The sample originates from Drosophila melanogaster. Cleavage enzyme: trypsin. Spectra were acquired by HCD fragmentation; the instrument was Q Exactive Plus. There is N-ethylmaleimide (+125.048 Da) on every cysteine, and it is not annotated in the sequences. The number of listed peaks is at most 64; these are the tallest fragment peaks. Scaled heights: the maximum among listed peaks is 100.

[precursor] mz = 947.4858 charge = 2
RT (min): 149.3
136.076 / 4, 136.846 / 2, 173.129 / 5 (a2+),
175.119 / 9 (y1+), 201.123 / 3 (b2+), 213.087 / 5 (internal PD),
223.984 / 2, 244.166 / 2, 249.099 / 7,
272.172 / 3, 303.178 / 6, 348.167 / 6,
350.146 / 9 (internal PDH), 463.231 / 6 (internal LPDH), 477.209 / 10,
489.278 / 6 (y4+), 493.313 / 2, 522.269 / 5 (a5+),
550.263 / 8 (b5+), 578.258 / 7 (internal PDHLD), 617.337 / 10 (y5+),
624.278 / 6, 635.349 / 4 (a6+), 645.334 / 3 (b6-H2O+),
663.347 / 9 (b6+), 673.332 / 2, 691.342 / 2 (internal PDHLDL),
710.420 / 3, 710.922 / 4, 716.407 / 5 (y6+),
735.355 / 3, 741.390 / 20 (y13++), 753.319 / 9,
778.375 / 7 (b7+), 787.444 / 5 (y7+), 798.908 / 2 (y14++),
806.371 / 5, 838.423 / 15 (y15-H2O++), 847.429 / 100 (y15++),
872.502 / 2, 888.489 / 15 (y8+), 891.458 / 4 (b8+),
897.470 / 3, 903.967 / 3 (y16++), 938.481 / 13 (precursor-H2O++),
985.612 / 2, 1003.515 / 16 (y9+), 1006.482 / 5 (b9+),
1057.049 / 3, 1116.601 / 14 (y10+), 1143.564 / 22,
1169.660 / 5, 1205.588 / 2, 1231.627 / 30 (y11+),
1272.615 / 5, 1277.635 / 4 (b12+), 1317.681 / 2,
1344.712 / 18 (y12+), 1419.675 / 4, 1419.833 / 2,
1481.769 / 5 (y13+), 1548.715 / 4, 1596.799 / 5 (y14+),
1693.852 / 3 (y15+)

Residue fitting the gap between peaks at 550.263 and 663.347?
Measured gap 113.084 versus residue mass 113.084: a match to leucine or isoleucine (L/I).

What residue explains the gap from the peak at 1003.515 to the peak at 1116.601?
A residue mass of 113.084, that of leucine or isoleucine (L/I), matches the observed gap of 113.086.

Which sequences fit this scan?
SLPDHLDLDTAVQSNLR
Match confidence: 0.99

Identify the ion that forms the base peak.
m/z 847.429 represents y15++, namely the last 15 residues (PDHLDLDTAVQSNLR), charge 2+.

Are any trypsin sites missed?
Missed cleavages: none.